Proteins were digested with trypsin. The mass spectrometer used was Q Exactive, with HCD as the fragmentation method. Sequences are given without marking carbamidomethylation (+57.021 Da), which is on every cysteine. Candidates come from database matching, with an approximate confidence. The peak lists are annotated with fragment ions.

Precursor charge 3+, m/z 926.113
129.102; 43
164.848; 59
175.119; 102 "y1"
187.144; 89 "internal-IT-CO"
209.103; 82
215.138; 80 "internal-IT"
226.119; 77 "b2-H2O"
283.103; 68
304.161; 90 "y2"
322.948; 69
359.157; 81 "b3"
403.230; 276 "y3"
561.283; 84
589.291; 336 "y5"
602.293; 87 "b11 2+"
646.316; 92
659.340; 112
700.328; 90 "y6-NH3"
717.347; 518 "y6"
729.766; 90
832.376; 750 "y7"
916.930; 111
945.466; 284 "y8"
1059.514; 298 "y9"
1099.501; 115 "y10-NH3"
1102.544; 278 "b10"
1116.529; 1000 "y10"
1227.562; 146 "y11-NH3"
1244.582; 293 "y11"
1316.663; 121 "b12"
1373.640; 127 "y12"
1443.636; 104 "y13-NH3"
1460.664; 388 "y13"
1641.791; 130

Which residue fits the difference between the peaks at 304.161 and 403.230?
Taking the difference yields 99.069, in agreement with valine (V), residue mass 99.068.

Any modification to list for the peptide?
No modification to report.

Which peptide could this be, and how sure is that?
{"DKDTGKEQSITISEQGNLDQGEVER": "confident"}

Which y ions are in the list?
y1, y2, y3, y5, y6, y7, y8, y9, y10, y11, y12 and y13.

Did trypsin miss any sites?
It contains 2, located after K2 and K6.

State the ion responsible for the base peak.
The peak at m/z 1116.529 belongs to y10, i.e. the last 10 residues (GNLDQGEVER), charge 1+.